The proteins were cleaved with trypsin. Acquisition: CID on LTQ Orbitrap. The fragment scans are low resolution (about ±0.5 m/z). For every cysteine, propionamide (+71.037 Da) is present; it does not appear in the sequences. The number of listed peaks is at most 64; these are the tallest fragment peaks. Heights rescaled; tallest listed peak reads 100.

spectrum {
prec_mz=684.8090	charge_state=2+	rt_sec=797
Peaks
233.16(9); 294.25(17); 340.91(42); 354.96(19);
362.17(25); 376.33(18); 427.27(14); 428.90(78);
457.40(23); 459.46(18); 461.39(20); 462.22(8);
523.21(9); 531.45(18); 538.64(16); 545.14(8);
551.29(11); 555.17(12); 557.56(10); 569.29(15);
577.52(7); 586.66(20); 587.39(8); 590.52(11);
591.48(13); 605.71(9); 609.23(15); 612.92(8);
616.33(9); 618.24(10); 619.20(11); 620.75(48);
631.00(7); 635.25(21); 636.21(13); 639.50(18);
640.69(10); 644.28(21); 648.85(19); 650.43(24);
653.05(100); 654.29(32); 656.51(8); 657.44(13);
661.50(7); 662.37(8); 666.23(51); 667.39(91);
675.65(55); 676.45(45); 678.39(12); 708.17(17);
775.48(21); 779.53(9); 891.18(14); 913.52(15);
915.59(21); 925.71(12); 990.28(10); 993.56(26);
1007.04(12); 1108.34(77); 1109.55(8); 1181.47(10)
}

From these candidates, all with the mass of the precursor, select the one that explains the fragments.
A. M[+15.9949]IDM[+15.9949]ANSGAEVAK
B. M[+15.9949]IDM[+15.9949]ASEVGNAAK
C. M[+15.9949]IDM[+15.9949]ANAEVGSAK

Choose C, M[+15.9949]IDM[+15.9949]ANAEVGSAK.

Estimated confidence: 0.99
Fragment annotation: 1108.34 [y11], 675.65 [p-H2O²⁺], 993.56 [y10], 362.17 [y4], 775.48 [y8], 461.39 [y5], 376.33 [b3], 708.17 [b6], 590.52 [y6], 523.21 [b4], 779.53 [b7], 233.16 [a2], 462.22 [y5 iso1], 661.50 [y7]